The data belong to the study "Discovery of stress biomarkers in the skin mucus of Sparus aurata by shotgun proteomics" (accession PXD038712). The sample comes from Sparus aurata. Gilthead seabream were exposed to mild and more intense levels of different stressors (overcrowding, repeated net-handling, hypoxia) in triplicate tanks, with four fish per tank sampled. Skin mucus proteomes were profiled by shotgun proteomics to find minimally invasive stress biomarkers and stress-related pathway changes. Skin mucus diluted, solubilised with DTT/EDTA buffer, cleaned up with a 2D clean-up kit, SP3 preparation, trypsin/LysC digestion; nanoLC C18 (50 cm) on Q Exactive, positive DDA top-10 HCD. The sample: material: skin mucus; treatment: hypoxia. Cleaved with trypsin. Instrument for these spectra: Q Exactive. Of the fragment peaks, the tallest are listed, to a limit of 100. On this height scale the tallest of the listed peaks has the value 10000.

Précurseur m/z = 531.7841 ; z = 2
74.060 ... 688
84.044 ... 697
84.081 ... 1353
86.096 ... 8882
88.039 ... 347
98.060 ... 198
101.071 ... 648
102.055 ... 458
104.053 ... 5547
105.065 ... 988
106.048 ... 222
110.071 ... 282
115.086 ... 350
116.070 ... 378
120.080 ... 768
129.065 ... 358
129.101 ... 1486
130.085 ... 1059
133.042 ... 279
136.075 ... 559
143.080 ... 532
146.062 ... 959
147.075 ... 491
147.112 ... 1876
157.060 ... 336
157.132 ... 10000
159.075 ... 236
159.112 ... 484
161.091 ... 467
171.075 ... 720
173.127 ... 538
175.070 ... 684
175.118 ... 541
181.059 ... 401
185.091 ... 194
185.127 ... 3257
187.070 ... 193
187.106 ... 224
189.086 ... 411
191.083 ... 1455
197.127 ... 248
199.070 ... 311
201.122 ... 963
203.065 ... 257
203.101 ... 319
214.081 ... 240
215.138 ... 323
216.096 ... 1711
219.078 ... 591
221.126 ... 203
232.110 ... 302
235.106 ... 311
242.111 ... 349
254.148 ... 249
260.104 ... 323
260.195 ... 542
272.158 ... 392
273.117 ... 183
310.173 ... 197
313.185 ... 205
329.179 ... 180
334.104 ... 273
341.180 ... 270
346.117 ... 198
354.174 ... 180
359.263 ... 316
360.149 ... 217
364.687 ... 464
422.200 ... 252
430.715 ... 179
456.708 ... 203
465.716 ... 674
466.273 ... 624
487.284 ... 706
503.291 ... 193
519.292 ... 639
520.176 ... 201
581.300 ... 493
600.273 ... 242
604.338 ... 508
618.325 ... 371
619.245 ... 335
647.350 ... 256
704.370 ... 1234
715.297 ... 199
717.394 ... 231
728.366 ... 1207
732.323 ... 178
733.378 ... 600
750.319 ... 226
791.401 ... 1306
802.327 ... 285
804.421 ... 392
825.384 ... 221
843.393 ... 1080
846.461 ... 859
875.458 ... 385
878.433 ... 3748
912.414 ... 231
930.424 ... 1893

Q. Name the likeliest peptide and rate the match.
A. ALSSGQC(+57.02)VLK
Confidence: 99%
Runners-up: none

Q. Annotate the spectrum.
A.
84.044: imm Q-NH3
84.081: imm K-NH3
86.096: imm L/I
101.071: imm Q
129.101: y1-H2O
130.085: y1-NH3
133.042: imm C(cam)
147.075: internal SS-CO
147.112: y1
157.060: internal SS-H2O
157.132: a2
173.127: internal LS-CO
175.070: internal SS
185.127: b2
201.122: internal LS
232.110: internal C(+57.02)V-CO
254.148: b3-H2O
260.104: internal C(+57.02)V
260.195: y2
272.158: b3
273.117: internal SGQ
341.180: b4-H2O
346.117: internal GQC(+57.02)
359.263: y3
360.149: internal SSGQ
430.715: y8-H2O++
519.292: y4
647.350: y5
704.370: y6
791.401: y7
878.433: y8
Further peaks fit a co-eluting peptide: MSDFDRYK/2 at m/z 531.24, with b2 219.078, y2 310.173, b3 334.104, y3 466.273, y4 581.300, y5 728.366, y6 843.393, y7 930.424